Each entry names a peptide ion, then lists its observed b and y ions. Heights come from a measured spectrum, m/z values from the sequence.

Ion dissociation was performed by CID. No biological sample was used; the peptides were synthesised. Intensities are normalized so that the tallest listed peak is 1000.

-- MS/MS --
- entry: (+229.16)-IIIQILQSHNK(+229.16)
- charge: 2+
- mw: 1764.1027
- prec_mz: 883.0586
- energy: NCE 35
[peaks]
	(810.5651 | 1000) b5
	(697.4810 | 918) b4
	(955.5522 | 857) y6
	(714.4096 | 816) y4
	(842.4682 | 796) y5
	(923.6491 | 714) b6
	(569.4224 | 571) b3
	(1309.7789 | 571) y9
	(1051.7076 | 551) b7
	(456.3383 | 531) b2
	(343.2543 | 490) b1
	(376.2757 | 449) y1
	(1068.6364 | 449) y7
	(490.3187 | 428) y2
	(627.3776 | 428) y3
	(1422.8630 | 428) y10
	(1196.6949 | 388) y8
	(1138.7397 | 245) b8
	(1389.8416 | 204) b10
	(534.8218 | 122) y7^2+
	(695.4244 | 122) b10^2+
	(1275.7986 | 102) b9
	(711.9351 | 82) y10^2+
	(478.2798 | 41) y6^2+

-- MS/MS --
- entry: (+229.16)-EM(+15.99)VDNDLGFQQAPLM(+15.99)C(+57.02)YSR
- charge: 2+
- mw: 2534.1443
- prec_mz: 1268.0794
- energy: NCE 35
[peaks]
	(949.4135 | 1000) b6
	(1586.7454 | 628) y13
	(942.4172 | 543) y7
	(1522.7045 | 543) b11
	(1593.7417 | 457) b12
	(720.3436 | 371) b4
	(1815.8153 | 371) y15
	(1473.6614 | 229) y12
	(1013.4543 | 171) y8
	(1062.4974 | 143) b7
	(1141.5128 | 143) y9
	(1119.5189 | 114) b8
	(1394.6460 | 114) b10
	(585.2449 | 86) y4
	(1701.7723 | 86) y14
	(1930.8422 | 86) y16
	(834.3865 | 57) b5
	(1416.6399 | 57) y11
	(359.2128 | 29) b1
	(506.2482 | 29) b2
	(605.3166 | 29) b3

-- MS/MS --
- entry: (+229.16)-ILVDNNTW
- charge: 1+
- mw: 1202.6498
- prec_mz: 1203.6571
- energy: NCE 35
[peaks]
	(670.4337 | 1000) b4
	(999.5672 | 710) b7
	(898.5195 | 460) b6
	(555.4067 | 300) b3
	(456.3383 | 260) b2
	(784.4766 | 220) b5
	(343.2543 | 50) b1
	(861.4101 | 50) y7

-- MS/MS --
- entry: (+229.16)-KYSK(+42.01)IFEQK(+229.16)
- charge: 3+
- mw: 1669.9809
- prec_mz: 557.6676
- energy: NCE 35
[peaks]
	(584.3342 | 1000) b7^2+
	(446.2787 | 930) b5^2+
	(648.3635 | 840) b8^2+
	(376.2757 | 830) y1
	(504.3343 | 690) y2
	(390.7263 | 640) y4^2+
	(780.4453 | 570) y4
	(519.8129 | 470) b6^2+
	(633.3769 | 410) y3
	(891.5501 | 320) b5
	(575.8371 | 280) y7^2+
	(447.2683 | 260) y5^2+
	(778.4661 | 170) b4
	(521.3285 | 120) b2
	(893.5294 | 110) y5
	(389.7367 | 90) b4^2+
	(532.3211 | 90) y6^2+
	(317.1921 | 70) y3^2+
	(1038.6185 | 60) b6
	(608.3605 | 50) b3
	(252.6708 | 40) y2^2+
	(657.3688 | 40) y8^2+
	(358.2652 | 20) b1
	(261.1679 | 10) b2^2+

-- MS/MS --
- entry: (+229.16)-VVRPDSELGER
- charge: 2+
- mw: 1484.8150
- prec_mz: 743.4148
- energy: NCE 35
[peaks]
	(690.3417 | 1000) y6
	(796.4879 | 980) b5
	(474.2671 | 370) y4
	(1012.5625 | 260) b7
	(1311.7106 | 240) b10
	(656.3589 | 220) b10^2+
	(902.4214 | 200) y8
	(584.4081 | 120) b3
	(329.2386 | 90) b1
	(398.7476 | 80) b5^2+
	(428.3070 | 60) b2
	(506.7849 | 40) b7^2+
	(591.8376 | 40) b9^2+
	(563.3269 | 30) b8^2+
	(579.2991 | 30) y10^2+
	(883.5199 | 30) b6
	(1125.6465 | 30) b8
	(1182.6680 | 30) b9
	(345.6745 | 20) y6^2+
	(361.1830 | 20) y3
	(603.3097 | 20) y5
	(681.4609 | 20) b4
	(805.3687 | 20) y7
	(529.7649 | 10) y9^2+
	(1157.5909 | 10) y10

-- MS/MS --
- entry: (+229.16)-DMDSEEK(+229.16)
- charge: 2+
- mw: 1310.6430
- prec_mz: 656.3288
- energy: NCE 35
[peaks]
	(591.2646 | 1000) b3
	(721.3929 | 870) y4
	(376.2757 | 240) y1
	(634.3609 | 230) y3
	(505.3183 | 210) y2
	(345.1971 | 200) b1
	(936.3818 | 180) b6
	(967.4604 | 180) y6
	(807.3392 | 170) b5
	(836.4199 | 120) y5
	(476.2376 | 100) b2
	(678.2966 | 40) b4
	(418.7136 | 10) y5^2+
	(484.2338 | 10) y6^2+

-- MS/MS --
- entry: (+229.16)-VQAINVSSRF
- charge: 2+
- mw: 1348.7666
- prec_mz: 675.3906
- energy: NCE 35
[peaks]
	(592.8511 | 1000) b9^2+
	(1021.5425 | 1000) y9
	(755.4613 | 604) b5
	(854.5297 | 586) b6
	(528.3343 | 431) b3
	(641.4184 | 431) b4
	(893.4839 | 414) y8
	(329.2386 | 310) b1
	(457.2972 | 310) b2
	(822.4468 | 293) y7
	(941.5618 | 259) b7
	(709.3628 | 224) y6
	(595.3198 | 121) y5
	(1028.5938 | 103) b8
	(496.2514 | 86) y4
	(322.1874 | 34) y2
	(409.2194 | 34) y3
	(511.2749 | 34) y9^2+

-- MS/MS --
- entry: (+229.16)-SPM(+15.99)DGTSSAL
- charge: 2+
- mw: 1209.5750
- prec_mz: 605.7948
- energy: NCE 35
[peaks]
	(834.3865 | 1000) b6
	(894.3873 | 500) y9
	(921.4185 | 500) b7
	(1008.4506 | 500) b8
	(317.2022 | 334) b1
	(377.2031 | 334) y4
	(561.2904 | 334) b3